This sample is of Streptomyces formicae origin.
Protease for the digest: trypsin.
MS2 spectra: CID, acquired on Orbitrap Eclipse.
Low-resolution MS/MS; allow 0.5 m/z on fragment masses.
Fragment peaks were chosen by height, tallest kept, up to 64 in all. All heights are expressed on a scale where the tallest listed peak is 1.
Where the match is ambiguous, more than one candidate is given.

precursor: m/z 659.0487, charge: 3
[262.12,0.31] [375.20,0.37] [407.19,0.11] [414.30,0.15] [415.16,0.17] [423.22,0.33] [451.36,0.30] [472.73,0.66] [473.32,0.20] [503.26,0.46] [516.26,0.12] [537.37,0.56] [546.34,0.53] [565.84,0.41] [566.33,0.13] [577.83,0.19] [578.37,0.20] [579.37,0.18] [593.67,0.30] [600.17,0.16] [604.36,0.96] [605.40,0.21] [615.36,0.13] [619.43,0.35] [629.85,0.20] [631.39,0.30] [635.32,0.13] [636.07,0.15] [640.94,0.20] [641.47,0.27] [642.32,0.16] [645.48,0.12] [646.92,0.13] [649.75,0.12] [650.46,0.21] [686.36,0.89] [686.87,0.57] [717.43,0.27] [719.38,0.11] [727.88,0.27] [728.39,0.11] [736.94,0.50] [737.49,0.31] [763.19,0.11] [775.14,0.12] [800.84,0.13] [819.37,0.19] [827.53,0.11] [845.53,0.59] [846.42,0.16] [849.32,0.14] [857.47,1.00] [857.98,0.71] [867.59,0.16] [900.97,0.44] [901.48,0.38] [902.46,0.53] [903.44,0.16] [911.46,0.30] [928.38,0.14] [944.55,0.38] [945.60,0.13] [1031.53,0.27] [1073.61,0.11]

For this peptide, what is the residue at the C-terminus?
R = arginine.

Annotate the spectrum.
m/z 262.12: y2+
m/z 375.20: y3+
m/z 503.26: y4+
m/z 604.36: y5+
m/z 717.43: y6+
m/z 423.22: y7++
m/z 902.46: y8+
m/z 1031.53: y9+
m/z 516.26: y9++
m/z 546.34: b3+
m/z 944.55: b6+
m/z 1073.61: b7+
m/z 537.37: b7++
m/z 629.85: b9++
m/z 686.36: b10++
m/z 736.94: b11++
m/z 800.84: b12++
m/z 857.47: b13++
m/z 900.97: b14++
m/z 641.47: b4-H2O+
m/z 827.53: b5-H2O+
m/z 727.88: b11-H2O++
m/z 631.39: a4+
m/z 565.84: y10++ or b8++
m/z 845.53: b5+ or y7+
m/z 605.40: y5+ M+1
m/z 903.44: y8+ M+1
m/z 945.60: b6+ M+1

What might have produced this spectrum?
[+304.2071]-LGAIWVEGQITQLSR [firm]

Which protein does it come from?
Exodeoxyribonuclease 7 large subunit (xseA, A0A291QFH6), residues 27 to 41.

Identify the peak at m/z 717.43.
The signal at m/z 717.43 corresponds to y6+, namely the last 6 residues (ITQLSR), charge 1+.